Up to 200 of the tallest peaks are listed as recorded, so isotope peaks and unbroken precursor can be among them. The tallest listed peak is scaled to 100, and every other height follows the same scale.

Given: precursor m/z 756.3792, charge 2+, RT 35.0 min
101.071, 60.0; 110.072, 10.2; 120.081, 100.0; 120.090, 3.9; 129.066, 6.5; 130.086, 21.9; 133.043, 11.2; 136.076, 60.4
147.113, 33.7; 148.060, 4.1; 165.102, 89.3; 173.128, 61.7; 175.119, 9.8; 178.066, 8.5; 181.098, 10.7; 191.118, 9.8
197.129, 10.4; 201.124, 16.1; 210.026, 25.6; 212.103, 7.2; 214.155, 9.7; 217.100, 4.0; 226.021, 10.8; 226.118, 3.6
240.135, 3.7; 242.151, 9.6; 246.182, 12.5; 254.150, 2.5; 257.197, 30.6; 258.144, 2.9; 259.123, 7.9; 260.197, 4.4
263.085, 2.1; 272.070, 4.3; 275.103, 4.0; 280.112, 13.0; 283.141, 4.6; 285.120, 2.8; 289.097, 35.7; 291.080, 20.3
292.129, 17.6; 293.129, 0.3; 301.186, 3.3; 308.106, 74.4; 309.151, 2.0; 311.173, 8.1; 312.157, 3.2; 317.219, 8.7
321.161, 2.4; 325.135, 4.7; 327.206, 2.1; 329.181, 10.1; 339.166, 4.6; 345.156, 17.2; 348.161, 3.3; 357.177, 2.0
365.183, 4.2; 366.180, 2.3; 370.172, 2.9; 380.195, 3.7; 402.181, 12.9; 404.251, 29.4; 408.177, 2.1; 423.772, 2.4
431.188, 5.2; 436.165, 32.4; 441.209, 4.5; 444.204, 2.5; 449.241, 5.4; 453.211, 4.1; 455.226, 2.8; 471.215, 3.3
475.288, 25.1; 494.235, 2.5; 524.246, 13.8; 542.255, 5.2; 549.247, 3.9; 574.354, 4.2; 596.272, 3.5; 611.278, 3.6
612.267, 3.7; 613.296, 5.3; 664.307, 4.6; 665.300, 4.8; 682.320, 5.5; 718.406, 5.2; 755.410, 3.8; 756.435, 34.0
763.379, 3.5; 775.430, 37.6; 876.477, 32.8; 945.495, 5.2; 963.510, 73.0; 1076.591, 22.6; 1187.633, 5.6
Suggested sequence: FC(+57.02)QLSTGGSVASAVK
Conf.: near certain
Mods: carbamidomethylation on C2
Formula: C64H106N18O22S
Mass error: -0.7 ppm
Intensity explained: 58%
Protein match: Histone deacetylase 1 (Hdac1, O09106)
Location: 109-123
Neutral mass: 1510.744 Da
Specificity: one end was not made by the enzyme
Order not fixed by the main ion series: F1-C2, G8-S9
Explained peaks: imm F at 120.08 | b2 at 308.11 | y11 at 963.51 | internal-LS-CO at 173.13 | imm Q at 101.07 | y9 at 775.43 | internal-C(+57.02)Q at 289.10 | y1 at 147.11 | y10 at 876.48 | b3 at 436.17 | y4 at 404.25 | y5 at 475.29 | y12 at 1076.59 | y1-NH3 at 130.09 | internal-LS at 201.12 | a2 at 280.11 | internal-C(+57.02)QL at 402.18 | y2 at 246.18 | imm C(cam) at 133.04 | internal-QLS at 329.18 | internal-QL-CO at 214.16 | internal-QL at 242.15 | y3 at 317.22 | internal-QLS-H2O at 311.17 | y13-NH3 at 1187.63 | y11-H2O at 945.50 | y8 at 718.41 | y6 at 574.35 | b4 at 549.25 | internal-SVA-H2O at 240.14 | internal-SVA at 258.14

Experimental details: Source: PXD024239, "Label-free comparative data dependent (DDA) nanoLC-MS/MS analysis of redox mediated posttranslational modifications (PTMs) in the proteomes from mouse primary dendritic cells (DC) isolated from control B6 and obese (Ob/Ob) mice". Biological source: Mus musculus. Splenic dendritic cells (Flt3-L expanded) lysed; reduced (TCEP), alkylated (iodoacetamide), digested with Lys-C, trypsin and Glu-C; C18 desalted. Easy nLC 1000, 120 min gradient, Q Exactive HF positive DDA top15 HCD; technical duplicates. Protease for the digest: trypsin. Measured on Q Exactive HF.